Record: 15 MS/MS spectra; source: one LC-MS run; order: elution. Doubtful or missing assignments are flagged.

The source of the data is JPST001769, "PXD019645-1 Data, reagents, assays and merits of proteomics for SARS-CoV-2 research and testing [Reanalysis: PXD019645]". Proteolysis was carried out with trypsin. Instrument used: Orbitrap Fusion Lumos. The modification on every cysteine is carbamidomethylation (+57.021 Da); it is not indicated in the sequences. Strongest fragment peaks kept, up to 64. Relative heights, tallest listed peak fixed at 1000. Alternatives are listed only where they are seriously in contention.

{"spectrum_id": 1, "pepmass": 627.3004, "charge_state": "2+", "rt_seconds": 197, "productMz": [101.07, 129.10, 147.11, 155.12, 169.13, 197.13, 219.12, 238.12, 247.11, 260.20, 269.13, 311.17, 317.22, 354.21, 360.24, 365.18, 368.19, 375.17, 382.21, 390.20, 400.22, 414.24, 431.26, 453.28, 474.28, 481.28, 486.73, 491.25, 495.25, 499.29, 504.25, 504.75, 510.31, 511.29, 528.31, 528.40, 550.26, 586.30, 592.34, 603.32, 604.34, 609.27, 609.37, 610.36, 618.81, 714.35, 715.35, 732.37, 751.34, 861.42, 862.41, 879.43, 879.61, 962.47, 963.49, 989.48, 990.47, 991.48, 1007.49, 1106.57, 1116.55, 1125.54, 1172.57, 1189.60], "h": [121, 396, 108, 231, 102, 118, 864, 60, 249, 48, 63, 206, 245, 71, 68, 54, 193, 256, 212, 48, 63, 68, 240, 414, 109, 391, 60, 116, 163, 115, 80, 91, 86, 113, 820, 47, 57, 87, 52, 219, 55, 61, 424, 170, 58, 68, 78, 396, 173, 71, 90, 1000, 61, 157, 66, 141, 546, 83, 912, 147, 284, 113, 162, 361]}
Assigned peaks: 147.11 [y1], 360.24 [y3], 474.28 [y4], 603.32 [y5], 732.37 [y6], 879.43 [y7], 1007.49 [y8], 504.25 [y8++], 1106.57 [y9], 247.11 [b2], 375.17 [b3], 129.10 [y1-H2O], 586.30 [y5-NH3], 714.35 [y6-H2O], 861.42 [y7-H2O], 862.41 [y7-NH3], 989.48 [y8-H2O], 990.47 [y8-NH3], 495.25 [y8-H2O++], 311.17 [b3-CH4SO], 219.12 [a2], 101.07 [immonium Q]
Rank 1: M[Oxidation]VQFEENGRK, probability 99%
Matched intensity: 49%
Cleavages seen: 8 of 9
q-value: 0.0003
Stretches of unproven order: G8-R9

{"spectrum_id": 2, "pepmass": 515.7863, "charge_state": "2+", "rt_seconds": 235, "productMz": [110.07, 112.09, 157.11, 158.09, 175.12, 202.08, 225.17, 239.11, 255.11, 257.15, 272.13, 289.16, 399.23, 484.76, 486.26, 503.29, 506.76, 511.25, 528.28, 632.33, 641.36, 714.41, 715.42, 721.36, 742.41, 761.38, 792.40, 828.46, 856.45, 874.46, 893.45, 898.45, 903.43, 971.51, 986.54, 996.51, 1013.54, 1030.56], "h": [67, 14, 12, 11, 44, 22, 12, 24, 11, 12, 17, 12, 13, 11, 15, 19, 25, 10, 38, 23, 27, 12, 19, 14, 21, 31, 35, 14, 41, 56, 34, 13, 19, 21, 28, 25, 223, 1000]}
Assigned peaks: 175.12 [y1], 503.29 [y4], 632.33 [y5], 761.38 [y6], 874.46 [y7], 399.23 [b3], 528.28 [b4], 856.45 [b7], 157.11 [y1-H2O], 158.09 [y1-NH3], 486.26 [y4-NH3], 511.25 [b4-NH3], 828.46 [a7], 1030.56 [precursor], 112.09 [immonium R-NH3]
Rank 1: RLEESQLR, probability 90%
Matched intensity: 66%
Cleavages seen: 5 of 7
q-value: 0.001
Stretches of unproven order: S5-L7

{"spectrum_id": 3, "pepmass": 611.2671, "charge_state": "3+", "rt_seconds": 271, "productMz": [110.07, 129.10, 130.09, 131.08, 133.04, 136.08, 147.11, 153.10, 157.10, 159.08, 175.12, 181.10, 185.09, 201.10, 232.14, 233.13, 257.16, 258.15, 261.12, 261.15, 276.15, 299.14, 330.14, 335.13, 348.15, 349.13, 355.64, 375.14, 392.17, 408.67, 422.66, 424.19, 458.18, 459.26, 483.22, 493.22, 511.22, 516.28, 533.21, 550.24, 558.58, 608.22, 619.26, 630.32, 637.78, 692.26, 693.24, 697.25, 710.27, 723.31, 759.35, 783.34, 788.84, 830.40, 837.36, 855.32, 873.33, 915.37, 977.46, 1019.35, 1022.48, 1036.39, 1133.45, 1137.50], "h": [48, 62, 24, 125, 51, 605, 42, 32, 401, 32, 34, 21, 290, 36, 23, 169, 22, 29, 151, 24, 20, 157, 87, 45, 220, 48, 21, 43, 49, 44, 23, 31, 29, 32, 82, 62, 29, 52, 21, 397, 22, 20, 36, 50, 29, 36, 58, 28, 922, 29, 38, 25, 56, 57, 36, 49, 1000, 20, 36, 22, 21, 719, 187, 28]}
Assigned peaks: 147.11 [y1], 459.26 [y4], 516.28 [y5], 630.32 [y6], 759.35 [y7], 830.40 [y8], 977.46 [y9], 1137.50 [y10], 637.78 [y11++], 723.31 [y13++], 788.84 [y14++], 837.36 [y15++], 558.58 [y15+++], 159.08 [b2], 348.15 [b7++], 855.32 [b8], 129.10 [y1-H2O], 130.09 [y1-NH3], 257.16 [y2-H2O], 258.15 [y2-NH3], 131.08 [a2], 110.07 [immonium H], 133.04 [immonium C(cam)]
Rank 1: SAPMNGHCFAENGPSQK, probability 90%
Matched intensity: 16%
Cleavages seen: 12 of 16
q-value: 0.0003
Stretches of unproven order: S1-A2, N5-G6, P14-Q16
Probably co-isolated: SPYYCGTCGR (2+), giving 175.12 [y1], 185.09 [b2], 232.14 [y2], 392.17 [y3], 493.22 [y4], 511.22 [b4], 550.24 [y5], 710.27 [y6], 873.33 [y7], 1036.39 [y8], 1133.45 [y9]

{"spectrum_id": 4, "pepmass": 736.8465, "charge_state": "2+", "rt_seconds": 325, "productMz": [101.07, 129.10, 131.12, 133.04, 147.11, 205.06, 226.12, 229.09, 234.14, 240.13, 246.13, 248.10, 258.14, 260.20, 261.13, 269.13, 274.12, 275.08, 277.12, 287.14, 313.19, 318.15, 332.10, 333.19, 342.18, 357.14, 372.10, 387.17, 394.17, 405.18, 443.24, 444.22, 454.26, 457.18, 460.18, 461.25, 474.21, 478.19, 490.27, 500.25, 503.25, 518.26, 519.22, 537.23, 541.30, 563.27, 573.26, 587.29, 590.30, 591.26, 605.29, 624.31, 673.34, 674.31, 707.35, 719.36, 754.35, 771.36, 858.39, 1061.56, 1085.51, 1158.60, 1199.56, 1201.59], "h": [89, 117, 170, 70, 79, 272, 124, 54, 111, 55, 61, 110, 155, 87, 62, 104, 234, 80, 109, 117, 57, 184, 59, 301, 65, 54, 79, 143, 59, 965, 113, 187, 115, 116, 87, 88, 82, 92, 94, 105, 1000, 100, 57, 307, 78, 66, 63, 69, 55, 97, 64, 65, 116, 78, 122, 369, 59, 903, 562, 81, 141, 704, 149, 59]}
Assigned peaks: 147.11 [y1], 234.14 [y2], 503.25 [y5], 674.31 [y7], 771.36 [y8], 858.39 [y9], 1085.51 [y12], 1199.56 [y13], 274.12 [b2], 129.10 [y1-H2O], 246.13 [a2], 229.09 [internal NGG], 240.13 [internal GLS-H2O], 258.14 [internal GLS], 269.13 [internal PGN], 342.18 [internal NGGL], 357.14 [internal PGDS], 133.04 [immonium C(cam)]
Rank 1: ICNGGLSPGNPGDSK, probability 99%
Matched intensity: 37%
Cleavages seen: 8 of 14
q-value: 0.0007
Stretches of unproven order: I1-C2, G4-L6, G9-N10, P11-D13

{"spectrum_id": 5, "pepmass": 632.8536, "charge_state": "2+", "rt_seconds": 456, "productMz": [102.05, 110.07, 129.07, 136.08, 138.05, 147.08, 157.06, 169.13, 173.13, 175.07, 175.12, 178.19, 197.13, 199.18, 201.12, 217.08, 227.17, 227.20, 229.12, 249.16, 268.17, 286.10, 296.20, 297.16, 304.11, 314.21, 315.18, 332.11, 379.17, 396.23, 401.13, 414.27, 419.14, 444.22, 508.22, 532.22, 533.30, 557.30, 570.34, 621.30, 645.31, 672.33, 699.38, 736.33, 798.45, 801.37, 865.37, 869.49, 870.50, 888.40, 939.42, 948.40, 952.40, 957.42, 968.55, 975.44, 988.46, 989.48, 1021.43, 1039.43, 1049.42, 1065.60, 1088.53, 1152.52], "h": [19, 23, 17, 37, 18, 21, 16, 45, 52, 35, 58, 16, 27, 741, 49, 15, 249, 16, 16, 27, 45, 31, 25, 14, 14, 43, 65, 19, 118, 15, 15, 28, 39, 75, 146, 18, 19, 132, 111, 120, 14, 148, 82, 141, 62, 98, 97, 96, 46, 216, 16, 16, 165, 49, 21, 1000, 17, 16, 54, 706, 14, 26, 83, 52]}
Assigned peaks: 175.12 [y1], 570.34 [y6], 699.38 [y7], 798.45 [y8], 869.49 [y9], 968.55 [y10], 1065.60 [y11], 533.30 [y11++], 129.07 [b2], 297.16 [b4], 396.23 [b5], 102.05 [immonium E]
Rank 1: GAAPVAVEPGAAVR, probability 90%
Matched intensity: 9%
Cleavages seen: 8 of 13
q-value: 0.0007
Stretches of unproven order: G1-A2, P9-V13

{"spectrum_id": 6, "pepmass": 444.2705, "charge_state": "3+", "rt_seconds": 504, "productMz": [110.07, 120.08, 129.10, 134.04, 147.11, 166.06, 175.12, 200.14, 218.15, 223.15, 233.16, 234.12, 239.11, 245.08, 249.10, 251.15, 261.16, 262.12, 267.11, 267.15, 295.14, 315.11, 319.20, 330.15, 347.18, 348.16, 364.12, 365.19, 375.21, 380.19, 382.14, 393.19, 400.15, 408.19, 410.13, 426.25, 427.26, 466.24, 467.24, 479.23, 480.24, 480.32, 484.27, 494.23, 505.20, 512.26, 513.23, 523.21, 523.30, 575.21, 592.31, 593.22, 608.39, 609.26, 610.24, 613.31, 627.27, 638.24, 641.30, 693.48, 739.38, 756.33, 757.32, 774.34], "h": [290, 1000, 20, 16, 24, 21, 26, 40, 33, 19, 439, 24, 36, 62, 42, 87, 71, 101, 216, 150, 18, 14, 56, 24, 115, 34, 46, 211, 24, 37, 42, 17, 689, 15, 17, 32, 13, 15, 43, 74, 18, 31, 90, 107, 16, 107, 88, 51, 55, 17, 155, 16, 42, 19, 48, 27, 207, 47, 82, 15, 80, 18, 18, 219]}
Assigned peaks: 175.12 [y1], 426.25 [y4], 523.30 [y5], 480.32 [b4], 608.39 [b5], 592.31 [y6-H2O]
Rank 1: RPILQLSPPGPR, probability 90%
Matched intensity: 6%
Cleavages seen: 5 of 11
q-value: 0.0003
Stretches of unproven order: R1-L4, L6-S7, P9-P11

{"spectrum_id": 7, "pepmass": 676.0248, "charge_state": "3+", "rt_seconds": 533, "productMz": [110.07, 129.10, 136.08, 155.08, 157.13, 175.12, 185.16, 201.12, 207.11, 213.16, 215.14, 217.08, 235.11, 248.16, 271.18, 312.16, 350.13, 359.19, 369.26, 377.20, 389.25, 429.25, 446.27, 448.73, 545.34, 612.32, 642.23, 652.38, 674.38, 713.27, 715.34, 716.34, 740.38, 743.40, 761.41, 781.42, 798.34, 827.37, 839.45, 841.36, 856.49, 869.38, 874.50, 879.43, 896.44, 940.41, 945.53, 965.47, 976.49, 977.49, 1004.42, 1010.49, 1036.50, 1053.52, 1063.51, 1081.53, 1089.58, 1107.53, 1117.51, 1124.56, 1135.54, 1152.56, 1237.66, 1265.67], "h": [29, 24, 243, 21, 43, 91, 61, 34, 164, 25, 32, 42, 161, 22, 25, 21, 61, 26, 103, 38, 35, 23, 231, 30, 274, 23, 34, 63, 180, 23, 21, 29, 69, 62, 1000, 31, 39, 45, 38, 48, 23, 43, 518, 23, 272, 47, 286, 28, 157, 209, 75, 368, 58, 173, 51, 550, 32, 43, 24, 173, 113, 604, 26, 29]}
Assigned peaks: 175.12 [y1], 389.25 [y3], 446.27 [y4], 545.34 [y5], 674.38 [y6], 761.41 [y7], 874.50 [y8], 945.53 [y9], 213.16 [b2], 369.26 [b3], 652.38 [b6], 781.42 [b7], 896.44 [b8], 448.73 [b8++], 1010.49 [b9], 1081.53 [b10], 1152.56 [b11], 271.18 [y2-NH3], 429.25 [y4-NH3], 743.40 [y7-H2O], 856.49 [y8-H2O], 1063.51 [b10-H2O], 1135.54 [b11-NH3], 185.16 [a2], 155.08 [internal PG], 201.12 [internal IS], 215.14 [internal TI], 217.08 [internal SE], 642.23 [internal PGEEDN]
Rank 1: LVRPGEEDNAAISEVGTIR, probability 99%
Matched intensity: 69%
Cleavages seen: 14 of 18
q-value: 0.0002
Stretches of unproven order: L1-V2, P4-E6, T17-I18

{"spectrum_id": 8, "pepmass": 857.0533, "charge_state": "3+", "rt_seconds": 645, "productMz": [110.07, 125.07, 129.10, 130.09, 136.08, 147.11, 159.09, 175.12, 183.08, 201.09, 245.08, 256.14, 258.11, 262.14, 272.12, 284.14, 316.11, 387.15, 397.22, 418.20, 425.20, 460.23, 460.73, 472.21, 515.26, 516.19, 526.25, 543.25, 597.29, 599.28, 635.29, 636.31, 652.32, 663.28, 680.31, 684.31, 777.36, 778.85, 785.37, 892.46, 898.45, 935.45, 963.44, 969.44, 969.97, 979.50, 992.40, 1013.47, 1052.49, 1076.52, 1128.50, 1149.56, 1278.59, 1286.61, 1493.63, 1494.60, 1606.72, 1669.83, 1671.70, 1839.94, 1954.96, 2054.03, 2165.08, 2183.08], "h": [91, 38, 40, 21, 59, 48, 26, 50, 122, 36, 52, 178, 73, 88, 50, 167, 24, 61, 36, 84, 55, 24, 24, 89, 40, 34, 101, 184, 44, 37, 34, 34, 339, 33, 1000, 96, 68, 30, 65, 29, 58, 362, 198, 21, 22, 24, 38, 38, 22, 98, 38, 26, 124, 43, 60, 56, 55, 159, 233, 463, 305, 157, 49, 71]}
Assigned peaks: 147.11 [y1], 262.14 [y2], 425.20 [y3], 526.25 [y4], 597.29 [y5], 684.31 [y6], 785.37 [y7], 898.45 [y8], 1013.47 [y9], 1128.50 [y10], 1493.63 [y13], 1606.72 [y14], 472.21 [b4], 543.25 [b5], 680.31 [b6], 777.36 [b7], 963.44 [b8], 1076.52 [b9], 1278.59 [b11], 778.85 [b13++], 1671.70 [b14], 129.10 [y1-H2O], 130.09 [y1-NH3], 663.28 [b6-NH3], 515.26 [a5], 652.32 [a6], 935.45 [a8], 183.08 [internal AE-H2O], 201.09 [internal AE], 256.14 [internal PW-CO], 272.12 [internal AEA], 284.14 [internal PW], 316.11 [internal DAE], 387.15 [internal DAEA], 397.22 [internal PWL], 599.28 [internal PWLSD], 110.07 [immonium H], 136.08 [immonium Y], 159.09 [immonium W]
Rank 1: RDAEAHPWLSDYDDLTSATYDK, probability 99%
Matched intensity: 70%
Cleavages seen: 17 of 21
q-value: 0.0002
Stretches of unproven order: R1-E4, S10-D11

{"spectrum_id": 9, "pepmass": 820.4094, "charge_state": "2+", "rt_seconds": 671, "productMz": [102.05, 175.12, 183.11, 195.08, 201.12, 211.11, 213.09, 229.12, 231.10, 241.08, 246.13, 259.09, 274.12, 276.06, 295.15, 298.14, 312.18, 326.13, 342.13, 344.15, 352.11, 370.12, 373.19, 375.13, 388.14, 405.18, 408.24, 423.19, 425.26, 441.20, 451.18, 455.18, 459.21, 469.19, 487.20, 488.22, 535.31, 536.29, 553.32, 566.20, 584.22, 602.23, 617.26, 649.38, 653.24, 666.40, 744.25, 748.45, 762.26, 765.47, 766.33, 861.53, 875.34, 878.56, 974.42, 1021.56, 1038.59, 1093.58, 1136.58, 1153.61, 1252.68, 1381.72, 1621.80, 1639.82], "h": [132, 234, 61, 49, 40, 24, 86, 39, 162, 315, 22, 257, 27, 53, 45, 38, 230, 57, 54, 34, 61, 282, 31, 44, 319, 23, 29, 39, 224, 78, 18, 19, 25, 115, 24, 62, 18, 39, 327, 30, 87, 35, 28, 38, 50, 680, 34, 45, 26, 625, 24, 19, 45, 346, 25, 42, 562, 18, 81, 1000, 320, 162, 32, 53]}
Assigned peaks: 175.12 [y1], 312.18 [y2], 425.26 [y3], 553.32 [y4], 666.40 [y5], 765.47 [y6], 878.56 [y7], 1038.59 [y8], 1153.61 [y9], 1252.68 [y10], 1381.72 [y11], 259.09 [b2], 388.14 [b3], 487.20 [b4], 602.23 [b5], 762.26 [b6], 875.34 [b7], 974.42 [b8], 295.15 [y2-NH3], 408.24 [y3-NH3], 535.31 [y4-H2O], 536.29 [y4-NH3], 649.38 [y5-NH3], 748.45 [y6-NH3], 861.53 [y7-NH3], 1021.56 [y8-NH3], 1136.58 [y9-NH3], 241.08 [b2-H2O], 370.12 [b3-H2O], 469.19 [b4-H2O], 584.22 [b5-H2O], 744.25 [b6-H2O], 102.05 [a1], 231.10 [a2], 201.12 [internal EV-CO], 211.11 [internal EV-H2O], 229.12 [internal EV], 246.13 [internal CL-CO], 274.12 [internal CL], 276.06 [internal DC], 326.13 [internal EVD-H2O], 344.15 [internal EVD], 373.19 [internal CLV], 375.13 [internal VDC], 488.22 [internal VDCL]
Rank 1: EEEVDCLVLQLHR, probability 99%
Matched intensity: 90%
Cleavages seen: 11 of 12
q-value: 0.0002
Stretches of unproven order: none

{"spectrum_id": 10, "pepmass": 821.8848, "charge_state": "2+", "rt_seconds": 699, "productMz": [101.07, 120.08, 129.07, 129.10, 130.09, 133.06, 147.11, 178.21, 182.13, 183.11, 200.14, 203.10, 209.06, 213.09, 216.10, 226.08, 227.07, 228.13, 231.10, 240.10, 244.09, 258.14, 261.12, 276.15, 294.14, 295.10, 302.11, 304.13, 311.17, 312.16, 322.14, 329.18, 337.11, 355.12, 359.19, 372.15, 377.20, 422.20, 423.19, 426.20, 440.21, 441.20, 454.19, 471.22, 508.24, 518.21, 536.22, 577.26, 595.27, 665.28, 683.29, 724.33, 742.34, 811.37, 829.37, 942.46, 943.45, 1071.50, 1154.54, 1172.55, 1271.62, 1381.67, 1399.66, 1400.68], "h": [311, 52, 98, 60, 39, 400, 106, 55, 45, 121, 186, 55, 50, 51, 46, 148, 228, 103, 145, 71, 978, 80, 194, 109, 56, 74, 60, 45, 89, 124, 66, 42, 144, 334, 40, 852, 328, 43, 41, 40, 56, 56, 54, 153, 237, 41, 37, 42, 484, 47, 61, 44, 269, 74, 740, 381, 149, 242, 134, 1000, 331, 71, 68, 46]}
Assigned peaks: 147.11 [y1], 276.15 [y2], 377.20 [y3], 508.24 [y4], 595.27 [y5], 742.34 [y6], 829.37 [y7], 942.46 [y8], 1071.50 [y9], 1172.55 [y10], 1271.62 [y11], 1399.66 [y12], 244.09 [b2], 372.15 [b3], 471.22 [b4], 129.10 [y1-H2O], 130.09 [y1-NH3], 258.14 [y2-H2O], 359.19 [y3-H2O], 577.26 [y5-H2O], 724.33 [y6-H2O], 811.37 [y7-H2O], 1154.54 [y10-H2O], 1381.67 [y12-H2O], 226.08 [b2-H2O], 227.07 [b2-NH3], 355.12 [b3-NH3], 454.19 [b4-NH3], 683.29 [b6-H2O], 216.10 [a2], 200.14 [internal QV-CO], 203.10 [internal TE-CO], 213.09 [internal TE-H2O], 228.13 [internal QV], 231.10 [internal TE], 304.13 [internal SFS-H2O], 311.17 [internal QVT-H2O], 322.14 [internal SFS], 329.18 [internal QVT], 101.07 [immonium Q], 120.08 [immonium F]
Rank 1: DQQVTEISFSMTEK, probability 55% or DQQVTELSFSMTEK, probability 45%

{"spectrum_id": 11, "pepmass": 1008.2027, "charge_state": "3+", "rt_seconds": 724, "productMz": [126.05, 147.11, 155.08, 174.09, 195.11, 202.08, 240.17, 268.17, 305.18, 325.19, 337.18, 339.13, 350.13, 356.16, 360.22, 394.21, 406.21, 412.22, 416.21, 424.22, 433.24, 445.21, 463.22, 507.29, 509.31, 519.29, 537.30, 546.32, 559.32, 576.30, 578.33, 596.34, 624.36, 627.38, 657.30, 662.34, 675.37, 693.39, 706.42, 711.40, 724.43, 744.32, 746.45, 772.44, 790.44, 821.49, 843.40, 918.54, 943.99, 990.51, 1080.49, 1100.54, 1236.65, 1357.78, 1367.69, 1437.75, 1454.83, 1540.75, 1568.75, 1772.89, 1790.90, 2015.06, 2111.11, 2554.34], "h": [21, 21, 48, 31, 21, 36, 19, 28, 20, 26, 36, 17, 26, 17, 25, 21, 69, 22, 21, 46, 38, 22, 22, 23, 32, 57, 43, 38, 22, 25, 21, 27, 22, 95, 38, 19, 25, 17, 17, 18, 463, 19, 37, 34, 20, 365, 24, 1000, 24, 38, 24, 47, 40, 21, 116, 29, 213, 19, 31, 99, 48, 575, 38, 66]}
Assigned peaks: 147.11 [y1], 360.22 [y4], 627.38 [y7], 724.43 [y8], 821.49 [y9], 918.54 [y10], 1357.78 [y15], 1454.83 [y16], 2111.11 [y22], 2554.34 [y27], 202.08 [b2], 356.16 [b4], 1568.75 [b16], 339.13 [b4-NH3], 174.09 [a2], 155.08 [internal PG], 195.11 [internal PP], 268.17 [internal PGL], 325.19 [internal PGLG], 337.18 [internal PPAA], 412.22 [internal PGLGS], 424.22 [internal PPAAS], 519.29 [internal PPPGLG], 537.30 [internal PPAASI], 559.32 [internal PPPPGL], 657.30 [internal PHGPHM]
Rank 1: NSPGLGSLVSPHGPHMPPAASIPPPPGLGGVK, probability 90%
Matched intensity: 62%
Cleavages seen: 12 of 31
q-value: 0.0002
Stretches of unproven order: N1-S2, P3-G4, G6-S10, P11-M16, P18-I22, P26-L28, G29-V31

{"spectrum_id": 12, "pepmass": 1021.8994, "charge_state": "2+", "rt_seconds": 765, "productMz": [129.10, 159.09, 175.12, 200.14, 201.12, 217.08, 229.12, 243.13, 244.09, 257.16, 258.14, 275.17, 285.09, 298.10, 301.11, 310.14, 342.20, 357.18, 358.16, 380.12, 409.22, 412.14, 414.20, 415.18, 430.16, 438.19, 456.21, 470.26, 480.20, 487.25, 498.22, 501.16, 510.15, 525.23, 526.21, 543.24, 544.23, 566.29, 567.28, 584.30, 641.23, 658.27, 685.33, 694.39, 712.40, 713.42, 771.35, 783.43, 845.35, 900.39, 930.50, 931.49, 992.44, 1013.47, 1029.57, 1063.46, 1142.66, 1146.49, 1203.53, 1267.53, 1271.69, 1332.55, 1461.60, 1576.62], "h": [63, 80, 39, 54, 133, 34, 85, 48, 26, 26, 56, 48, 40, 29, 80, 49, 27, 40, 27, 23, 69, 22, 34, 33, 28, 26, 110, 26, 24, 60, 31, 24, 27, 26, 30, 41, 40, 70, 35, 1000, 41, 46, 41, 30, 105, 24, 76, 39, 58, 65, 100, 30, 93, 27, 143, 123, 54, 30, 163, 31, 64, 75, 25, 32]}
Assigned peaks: 175.12 [y1], 409.22 [y3], 685.33 [y5], 845.35 [y6], 992.44 [y7], 1063.46 [y8], 1267.53 [y10], 1203.53 [y10-CH4SO], 1461.60 [y12-CH4SO], 159.09 [immonium W]
Rank 1: WDTDEEGM[Oxidation]AFCFEYAR, probability 90%
Matched intensity: 17%
Cleavages seen: 7 of 15
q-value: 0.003
Stretches of unproven order: W1-E6, G7-M8, F12-E13, Y14-A15
Probably co-isolated: DLEGENIEIVFAKPPDQK (2+), giving 229.12 [b2], 275.17 [y2], 415.18 [b4], 487.25 [y4], 544.23 [b5], 584.30 [y5], 658.27 [b6], 712.40 [y6], 771.35 [b7], 783.43 [y7], 900.39 [b8], 930.50 [y8], 1013.47 [b9], 1029.57 [y9]

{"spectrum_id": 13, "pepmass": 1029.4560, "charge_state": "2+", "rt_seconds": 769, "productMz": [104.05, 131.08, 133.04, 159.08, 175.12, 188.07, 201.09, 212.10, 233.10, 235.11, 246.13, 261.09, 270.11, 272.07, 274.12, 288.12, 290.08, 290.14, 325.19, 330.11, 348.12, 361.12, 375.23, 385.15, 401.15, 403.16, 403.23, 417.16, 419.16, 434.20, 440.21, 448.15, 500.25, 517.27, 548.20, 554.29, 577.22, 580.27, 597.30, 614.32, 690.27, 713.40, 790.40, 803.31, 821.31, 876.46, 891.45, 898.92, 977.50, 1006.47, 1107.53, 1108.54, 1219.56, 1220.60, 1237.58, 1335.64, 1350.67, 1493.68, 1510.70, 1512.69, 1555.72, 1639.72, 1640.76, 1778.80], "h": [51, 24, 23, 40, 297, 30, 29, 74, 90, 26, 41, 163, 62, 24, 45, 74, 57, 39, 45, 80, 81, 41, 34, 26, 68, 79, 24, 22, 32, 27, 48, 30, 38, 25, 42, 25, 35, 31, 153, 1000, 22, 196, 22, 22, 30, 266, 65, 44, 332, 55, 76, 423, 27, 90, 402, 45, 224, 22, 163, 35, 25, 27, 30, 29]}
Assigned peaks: 175.12 [y1], 290.14 [y2], 403.23 [y3], 517.27 [y4], 614.32 [y5], 713.40 [y6], 876.46 [y7], 977.50 [y8], 1108.54 [y9], 1237.58 [y10], 1350.67 [y11], 1510.70 [y12], 261.09 [b2], 348.12 [b3], 419.16 [b4], 548.20 [b5], 821.31 [b7], 500.25 [y4-NH3], 597.30 [y5-NH3], 1219.56 [y10-H2O], 1493.68 [y12-NH3], 330.11 [b3-H2O], 401.15 [b4-H2O], 803.31 [b7-H2O], 233.10 [a2], 131.08 [internal SA-CO], 159.08 [internal SA], 201.09 [internal AE], 212.10 [internal PN], 246.13 [internal CL-CO], 270.11 [internal ESA-H2O], 272.07 [internal EC-H2O], 274.12 [internal CL], 288.12 [internal ESA], 290.08 [internal EC], 325.19 [internal PNI], 361.12 [internal AEC], 385.15 [internal ECL-H2O], 403.16 [internal ECL], 417.16 [internal ESAE], 440.21 [internal PNID], 448.15 [internal SAEC], 104.05 [immonium M], 133.04 [immonium C(cam)]
Rank 1: MESAECLEMTYVPNIDR, probability 99%
Matched intensity: 87%
Cleavages seen: 15 of 16
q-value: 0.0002
Stretches of unproven order: M1-E2

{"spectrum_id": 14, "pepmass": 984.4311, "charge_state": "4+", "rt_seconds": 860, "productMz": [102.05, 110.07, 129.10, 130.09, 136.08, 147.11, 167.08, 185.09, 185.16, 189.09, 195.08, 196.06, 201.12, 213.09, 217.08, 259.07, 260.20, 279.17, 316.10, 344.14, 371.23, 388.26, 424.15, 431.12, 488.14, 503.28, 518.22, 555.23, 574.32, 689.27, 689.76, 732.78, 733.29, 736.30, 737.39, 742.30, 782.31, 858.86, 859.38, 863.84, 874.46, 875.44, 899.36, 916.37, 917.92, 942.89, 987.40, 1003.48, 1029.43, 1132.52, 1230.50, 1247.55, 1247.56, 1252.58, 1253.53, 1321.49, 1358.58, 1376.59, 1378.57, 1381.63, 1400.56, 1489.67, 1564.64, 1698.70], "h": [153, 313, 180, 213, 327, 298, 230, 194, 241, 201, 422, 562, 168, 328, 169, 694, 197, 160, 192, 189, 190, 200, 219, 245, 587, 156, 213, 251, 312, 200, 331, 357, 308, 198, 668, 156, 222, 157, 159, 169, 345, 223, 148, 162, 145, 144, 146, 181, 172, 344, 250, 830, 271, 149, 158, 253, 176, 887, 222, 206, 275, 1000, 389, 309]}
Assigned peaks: 147.11 [y1], 260.20 [y2], 388.26 [y3], 503.28 [y4], 574.32 [y5], 737.39 [y6], 1003.48 [y8], 1132.52 [y9], 1247.56 [y10], 1376.59 [y11], 1489.67 [y12], 129.10 [y1-H2O], 130.09 [y1-NH3], 371.23 [y3-NH3], 1358.58 [y11-H2O], 213.09 [b2-CH4SO], 259.07 [b2-H2O], 316.10 [b3-H2O], 431.12 [b4-H2O], 488.14 [b5-H2O], 732.78 [b14-H2O++], 733.29 [b14-NH3++], 1564.64 [b15-NH3], 782.31 [b15-H2O++], 863.84 [b16-H2O++], 899.36 [b17-H2O++], 942.89 [b18-H2O++], 102.05 [a1], 201.12 [internal SI], 344.14 [internal IDD], 110.07 [immonium H], 136.08 [immonium Y]
Rank 1: EM[Oxidation]GDGLQSAGHHMDVYASSIDDILEDEEHYADQLK, probability 90%
Matched intensity: 56%
Cleavages seen: 11 of 34
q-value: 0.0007
Stretches of unproven order: E1-I23, E28-H29

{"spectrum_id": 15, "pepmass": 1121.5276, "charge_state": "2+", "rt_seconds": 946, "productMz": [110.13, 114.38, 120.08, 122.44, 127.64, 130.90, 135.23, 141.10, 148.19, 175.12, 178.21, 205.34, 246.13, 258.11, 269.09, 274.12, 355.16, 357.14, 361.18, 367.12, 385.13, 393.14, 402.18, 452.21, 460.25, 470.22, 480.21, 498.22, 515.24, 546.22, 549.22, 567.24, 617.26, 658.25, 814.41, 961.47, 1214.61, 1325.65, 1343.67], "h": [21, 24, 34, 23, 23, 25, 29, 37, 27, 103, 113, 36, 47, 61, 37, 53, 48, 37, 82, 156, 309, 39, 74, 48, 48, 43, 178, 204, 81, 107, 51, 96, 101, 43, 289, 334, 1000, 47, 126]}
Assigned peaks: 175.12 [y1], 361.18 [y3], 460.25 [y4], 814.41 [y7], 961.47 [y8], 1214.61 [y11], 1343.67 [y12], 385.13 [b4], 498.22 [b5], 658.25 [b6], 1325.65 [y12-H2O], 367.12 [b4-H2O], 480.21 [b5-H2O], 357.14 [a4], 470.22 [a5], 246.13 [internal LC-CO], 258.11 [internal QE], 274.12 [internal LC], 355.16 [internal QEP], 402.18 [internal CLQ], 120.08 [immonium F]
Rank 1: [Gln->pyro-Glu]-QDGTLCLQEPGVFPQEVADR, probability 99%
Matched intensity: 78%
Cleavages seen: 10 of 19
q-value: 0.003
Stretches of unproven order: Q1-T4, L7-Q8, P10-V12, P14-E16, A18-D19